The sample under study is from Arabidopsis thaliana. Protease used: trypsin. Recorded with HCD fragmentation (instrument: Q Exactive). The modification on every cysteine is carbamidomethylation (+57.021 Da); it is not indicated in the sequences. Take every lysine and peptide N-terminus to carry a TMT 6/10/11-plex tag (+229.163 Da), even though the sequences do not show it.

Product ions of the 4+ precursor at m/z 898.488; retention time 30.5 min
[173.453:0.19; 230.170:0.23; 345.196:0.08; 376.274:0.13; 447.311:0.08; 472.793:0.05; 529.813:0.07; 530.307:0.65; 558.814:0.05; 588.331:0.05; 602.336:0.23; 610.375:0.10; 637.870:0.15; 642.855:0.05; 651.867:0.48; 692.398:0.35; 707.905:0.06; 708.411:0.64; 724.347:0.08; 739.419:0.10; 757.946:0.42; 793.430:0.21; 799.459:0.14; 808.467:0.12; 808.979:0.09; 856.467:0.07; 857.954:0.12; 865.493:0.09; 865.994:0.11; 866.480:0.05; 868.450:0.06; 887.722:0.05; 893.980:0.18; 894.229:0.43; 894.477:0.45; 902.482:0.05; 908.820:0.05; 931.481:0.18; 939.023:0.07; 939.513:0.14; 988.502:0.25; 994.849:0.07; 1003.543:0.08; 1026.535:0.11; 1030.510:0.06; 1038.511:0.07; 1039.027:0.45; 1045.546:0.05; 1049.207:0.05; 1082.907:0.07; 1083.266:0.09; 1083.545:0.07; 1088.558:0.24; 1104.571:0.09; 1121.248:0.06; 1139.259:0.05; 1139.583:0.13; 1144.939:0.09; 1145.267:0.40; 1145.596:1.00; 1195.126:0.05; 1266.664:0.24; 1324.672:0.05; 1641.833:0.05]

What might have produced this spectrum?
DLKEDGSVLVTNFESDKSAEEYAK
Confidence: firm

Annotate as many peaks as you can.
530.31 is b5^2, 708.41 is b9^2, 651.87 is b8^2, 1039.03 is y14^2, 894.48 is p-17^4 M+1, 894.23 is p-17^4, 757.95 is b10^2, 692.40 is y8^2, 988.50 is y13^2, 1266.66 is y19^2, 1088.56 is y15^2, 230.17 is whole tag, 602.34 is b7^2, 793.43 is y10^2, 893.98 is p-18^4, 931.48 is y12^2, 799.46 is b11-18^2, 376.27 is y1, 808.47 is b11^2, 857.95 is y11^2, 1026.54 is y7, 865.99 is b12^2 M+1, 739.42 is y4, 610.38 is y3, 865.49 is b12^2, 1104.57 is b16^2, 1003.54 is b14^2, 447.31 is y2, 345.20 is b1, 939.02 is b13^2, 1082.91 is y23^3, 868.45 is y5, 1030.51 is y14-17^2, 472.79 is b4^2, 558.81 is b6^2, 642.86 is b8-18^2